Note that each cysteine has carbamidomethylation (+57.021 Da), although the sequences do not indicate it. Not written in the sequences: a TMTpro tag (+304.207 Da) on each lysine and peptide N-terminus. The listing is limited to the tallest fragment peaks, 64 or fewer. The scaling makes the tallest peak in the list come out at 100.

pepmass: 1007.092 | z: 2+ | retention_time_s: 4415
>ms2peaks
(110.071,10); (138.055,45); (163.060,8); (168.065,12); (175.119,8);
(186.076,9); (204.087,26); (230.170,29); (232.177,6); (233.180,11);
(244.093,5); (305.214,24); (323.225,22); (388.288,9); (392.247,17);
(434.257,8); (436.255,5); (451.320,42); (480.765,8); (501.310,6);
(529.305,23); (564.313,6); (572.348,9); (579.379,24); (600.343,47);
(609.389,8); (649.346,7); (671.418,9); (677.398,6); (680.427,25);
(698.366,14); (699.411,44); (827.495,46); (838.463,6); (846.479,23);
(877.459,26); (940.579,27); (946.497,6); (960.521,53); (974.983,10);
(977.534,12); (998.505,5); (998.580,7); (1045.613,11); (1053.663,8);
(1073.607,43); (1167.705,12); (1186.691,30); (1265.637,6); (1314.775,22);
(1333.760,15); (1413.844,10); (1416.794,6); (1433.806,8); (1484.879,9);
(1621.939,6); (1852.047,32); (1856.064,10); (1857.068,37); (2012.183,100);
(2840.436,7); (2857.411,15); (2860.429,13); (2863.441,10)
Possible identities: {"SHAVFNIIFTQK": "99%"}
Mods: only the fixed ones
Formula: C82[13C]14H151N19[15N]4O23
Share of listed intensity explained: 53%
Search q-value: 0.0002
Source protein: Kinesin-like protein KIF1A (Kif1a, F1M4A4)
Order taken from the database: none
Fragment ions: [(451.320, "y(1)+"), (579.379, "y(2)+"), (680.427, "y(3)+"), (827.495, "y(4)+"), (940.579, "y(5)+"), (1053.663, "y(6)+"), (1167.705, "y(7)+"), (1314.775, "y(8)+"), (1413.844, "y(9)+"), (1484.879, "y(10)+"), (1621.939, "y(11)+"), (392.247, "b(1)+"), (529.305, "b(2)+"), (600.343, "b(3)+"), (699.411, "b(4)+"), (846.479, "b(5)+"), (960.521, "b(6)+"), (480.765, "b(6)++"), (1073.607, "b(7)+"), (1186.691, "b(8)+"), (1333.760, "b(9)+"), (1416.794, "b(10)-H2O+"), (501.310, "a(2)+"), (572.348, "a(3)+"), (671.418, "a(4)+"), (1045.613, "a(7)+"), (998.580, "p-NH3++"), (110.071, "imm(H)"), (305.214, "intact tag")]

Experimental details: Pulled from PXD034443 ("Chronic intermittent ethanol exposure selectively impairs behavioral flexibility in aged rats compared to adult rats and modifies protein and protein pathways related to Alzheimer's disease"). Sample: Rattus norvegicus. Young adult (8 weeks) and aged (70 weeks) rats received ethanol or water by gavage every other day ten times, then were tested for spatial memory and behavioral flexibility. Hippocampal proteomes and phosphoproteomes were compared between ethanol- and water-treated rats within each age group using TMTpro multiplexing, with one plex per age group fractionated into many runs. Digestion protease: trypsin. MS instrument: Q Exactive HF.